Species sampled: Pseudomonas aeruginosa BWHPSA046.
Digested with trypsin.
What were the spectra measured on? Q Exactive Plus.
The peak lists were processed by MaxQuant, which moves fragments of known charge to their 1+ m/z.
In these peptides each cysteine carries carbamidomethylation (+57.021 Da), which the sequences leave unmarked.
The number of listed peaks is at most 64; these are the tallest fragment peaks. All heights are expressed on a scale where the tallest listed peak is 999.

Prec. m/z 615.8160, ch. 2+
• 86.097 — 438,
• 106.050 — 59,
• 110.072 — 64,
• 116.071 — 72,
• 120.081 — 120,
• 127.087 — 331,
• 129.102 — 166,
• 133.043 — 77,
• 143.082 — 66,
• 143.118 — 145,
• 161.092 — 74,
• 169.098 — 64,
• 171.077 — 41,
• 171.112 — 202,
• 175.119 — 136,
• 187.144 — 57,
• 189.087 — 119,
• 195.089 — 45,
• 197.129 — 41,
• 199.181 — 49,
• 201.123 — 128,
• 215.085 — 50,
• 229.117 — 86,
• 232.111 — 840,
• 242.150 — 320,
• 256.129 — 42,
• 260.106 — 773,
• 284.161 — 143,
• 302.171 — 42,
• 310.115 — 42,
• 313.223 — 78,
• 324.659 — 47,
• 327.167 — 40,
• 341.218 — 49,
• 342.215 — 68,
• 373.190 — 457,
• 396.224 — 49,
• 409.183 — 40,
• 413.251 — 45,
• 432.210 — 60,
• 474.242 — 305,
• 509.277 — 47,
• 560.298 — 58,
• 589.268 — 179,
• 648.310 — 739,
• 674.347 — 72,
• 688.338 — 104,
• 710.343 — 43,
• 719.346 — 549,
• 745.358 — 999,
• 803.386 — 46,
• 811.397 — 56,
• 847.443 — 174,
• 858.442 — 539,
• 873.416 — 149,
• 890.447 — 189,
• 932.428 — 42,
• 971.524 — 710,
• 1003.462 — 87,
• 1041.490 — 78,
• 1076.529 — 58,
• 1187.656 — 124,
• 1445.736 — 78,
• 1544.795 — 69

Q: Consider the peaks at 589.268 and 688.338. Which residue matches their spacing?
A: The match is valine (V): gap 99.070, residue mass 99.068.

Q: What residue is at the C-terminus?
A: Arginine, R.

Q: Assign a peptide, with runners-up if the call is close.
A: CVLLGVDGNQR 99%

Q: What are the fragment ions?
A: 86.097 = L/I immonium | 133.043 = a1 | 143.118 = int. LG-28 | 171.112 = int. LG | 175.119 = y1 | 232.111 = a2 | 260.106 = b2 | 373.190 = b3 | 474.242 = y4 | 589.268 = y5 | 688.338 = y6 | 745.358 = y7 | 858.442 = y8 | 971.524 = y9

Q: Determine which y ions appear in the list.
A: y1, y4, y5, y6, y7, y8 and y9.